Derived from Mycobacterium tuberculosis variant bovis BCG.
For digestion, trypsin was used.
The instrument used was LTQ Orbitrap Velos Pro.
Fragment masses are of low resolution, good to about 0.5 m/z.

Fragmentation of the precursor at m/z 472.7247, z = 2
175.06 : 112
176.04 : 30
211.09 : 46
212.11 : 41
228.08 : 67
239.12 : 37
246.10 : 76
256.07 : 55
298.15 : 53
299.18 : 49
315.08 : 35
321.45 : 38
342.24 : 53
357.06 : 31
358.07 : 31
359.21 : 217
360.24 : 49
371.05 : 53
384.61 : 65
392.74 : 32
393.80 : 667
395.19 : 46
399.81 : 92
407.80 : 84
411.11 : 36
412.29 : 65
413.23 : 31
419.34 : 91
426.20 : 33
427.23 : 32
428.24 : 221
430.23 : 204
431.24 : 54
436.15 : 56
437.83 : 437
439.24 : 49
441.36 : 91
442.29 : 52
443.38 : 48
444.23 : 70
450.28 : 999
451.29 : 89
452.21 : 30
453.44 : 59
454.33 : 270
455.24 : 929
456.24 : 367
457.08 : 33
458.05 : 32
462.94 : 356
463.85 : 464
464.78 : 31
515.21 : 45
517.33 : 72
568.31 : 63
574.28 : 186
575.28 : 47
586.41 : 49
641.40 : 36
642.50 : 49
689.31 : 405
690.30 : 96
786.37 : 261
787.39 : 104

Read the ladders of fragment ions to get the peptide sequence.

Precursor m/z = 472.7247, charge = 2+, neutral mass = 943.435 Da.

The y series is read from the C-terminus and starts from water plus a proton (19.018):
y1 175.06: +156.04 = R
y3 359.21: +184.15 = a gap that could be A + L/I, or P + S
y4 430.23: +71.02 = A
y5 517.33: +87.10 = S
y6 574.28: +56.95 = G
y7 689.31: +115.03 = D
y8 786.37: +97.06 = P
From the last y ion to the intact peptide (MH+): 158.07 = T with the terminal +57.02

Starting from a proton (1.007), the b series reads from the N-terminus:
b2 256.07: +255.06 = a gap that could be R + V
b4 428.24: +172.17 = a gap that could be A + T, or D + G
b5 515.21: +86.97 = S

Result: [+57.0215]-TPDGSA(184.15 Da)R, incomplete where a mass is shown.

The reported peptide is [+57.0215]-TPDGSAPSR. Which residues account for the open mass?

184.15 Da is PS, whose residues add up to 184.085.
Total: 943.436 Da calculated, 943.435 Da from the precursor.

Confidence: 0.85
Annotated peaks: 175.06 [y(1)] | 359.21 [y(3)] | 430.23 [y(4)] | 517.33 [y(5)] | 574.28 [y(6)] | 689.31 [y(7)] | 786.37 [y(8)] | 393.80 [y(8)++] | 256.07 [b(2)] | 428.24 [b(4)] | 515.21 [b(5)] | 412.29 [y(4)-H2O] | 568.31 [b(6)-H2O] | 228.08 [a(2)] | 463.85 [parent-H2O++] | 360.24 [y(3) M+1] | 431.24 [y(4) M+1] | 575.28 [y(6) M+1] | 690.30 [y(7) M+1] | 787.39 [y(8) M+1]